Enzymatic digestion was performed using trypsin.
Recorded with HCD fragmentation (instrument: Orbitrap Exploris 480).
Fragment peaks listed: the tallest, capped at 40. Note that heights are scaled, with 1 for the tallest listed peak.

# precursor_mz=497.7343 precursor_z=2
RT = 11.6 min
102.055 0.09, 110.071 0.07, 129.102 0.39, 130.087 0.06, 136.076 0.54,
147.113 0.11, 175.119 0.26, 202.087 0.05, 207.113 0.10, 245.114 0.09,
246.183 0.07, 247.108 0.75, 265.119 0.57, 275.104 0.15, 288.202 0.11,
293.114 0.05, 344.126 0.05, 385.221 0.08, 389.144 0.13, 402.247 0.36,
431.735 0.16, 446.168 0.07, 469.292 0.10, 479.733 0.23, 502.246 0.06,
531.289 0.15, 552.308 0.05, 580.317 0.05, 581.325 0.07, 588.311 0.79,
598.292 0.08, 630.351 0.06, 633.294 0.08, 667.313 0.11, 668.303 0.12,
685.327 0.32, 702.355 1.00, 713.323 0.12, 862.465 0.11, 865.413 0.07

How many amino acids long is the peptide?
8 residues.

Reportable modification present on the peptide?
None to report.

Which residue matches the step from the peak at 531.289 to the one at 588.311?
The gap amounts to 57.022; the matching residue is glycine (G) at residue mass 57.021.

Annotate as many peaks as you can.
- y1+, 175.119
- y2+, 288.202
- y3+, 402.247
- y4+, 531.289
- y5+, 588.311
- y6+, 702.355
- y7+, 865.413
- b2+, 293.114
- y3-NH3+, 385.221
- y6-NH3+, 685.327
- b2-H2O+, 275.104
- b3-H2O+, 389.144
- b4-H2O+, 446.168
- a1+, 102.055
- a2+, 265.119
- imm Y, 136.076

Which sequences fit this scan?
EYNGENLR
Probability correct: 99%
Lower-ranked matches: -